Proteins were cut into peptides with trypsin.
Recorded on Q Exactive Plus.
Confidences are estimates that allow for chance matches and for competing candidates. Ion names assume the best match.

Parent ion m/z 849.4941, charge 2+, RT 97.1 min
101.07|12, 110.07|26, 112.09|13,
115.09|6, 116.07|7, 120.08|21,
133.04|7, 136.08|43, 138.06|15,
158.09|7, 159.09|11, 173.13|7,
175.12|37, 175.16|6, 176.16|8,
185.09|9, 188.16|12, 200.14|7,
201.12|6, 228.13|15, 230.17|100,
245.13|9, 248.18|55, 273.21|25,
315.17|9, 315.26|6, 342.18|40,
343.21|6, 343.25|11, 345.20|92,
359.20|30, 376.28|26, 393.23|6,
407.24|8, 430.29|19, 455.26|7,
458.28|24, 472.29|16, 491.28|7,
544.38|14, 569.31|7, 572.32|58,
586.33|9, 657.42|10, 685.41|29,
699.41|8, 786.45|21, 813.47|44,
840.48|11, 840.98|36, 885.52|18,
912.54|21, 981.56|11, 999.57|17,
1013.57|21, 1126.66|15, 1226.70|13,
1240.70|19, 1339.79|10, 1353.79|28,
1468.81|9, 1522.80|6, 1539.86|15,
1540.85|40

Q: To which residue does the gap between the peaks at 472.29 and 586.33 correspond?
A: The spacing of 114.04 matches asparagine (N), whose residue mass is 114.04.

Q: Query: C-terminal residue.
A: R, that is, arginine.

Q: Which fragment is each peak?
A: {"230.17": "whole tag", "345.20": "b1", "572.32": "b3", "813.47": "b5", "342.18": "y3-NH3", "175.12": "y1", "840.98": "p-NH3++", "359.20": "y3", "685.41": "b4", "1353.79": "y12", "458.28": "b2", "786.45": "y7", "1013.57": "y9", "912.54": "b6", "1240.70": "y11", "430.29": "a2", "885.52": "y8", "999.57": "b7", "472.29": "y4", "1126.66": "y10", "228.13": "int(LN)", "1226.70": "b9", "112.09": "imm. R-NH3", "101.07": "imm. Q", "840.48": "p-H2O++", "981.56": "b7-H2O", "657.42": "a4", "1339.79": "b10", "185.09": "int(PS)", "315.17": "int(QVS)", "245.13": "y2-NH3", "586.33": "y5", "699.41": "y6", "158.09": "y1-NH3", "569.31": "y5-NH3", "173.13": "int(SI-CO)", "455.26": "y4-NH3", "200.14": "int(LN-CO)", "201.12": "int(SI)"}

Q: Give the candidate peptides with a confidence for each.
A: (tmt)-DLNLQVSINLPSR (firm, 99%)

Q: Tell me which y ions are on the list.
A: y1, y3, y4, y5, y6, y7, y8, y9, y10, y11 and y12.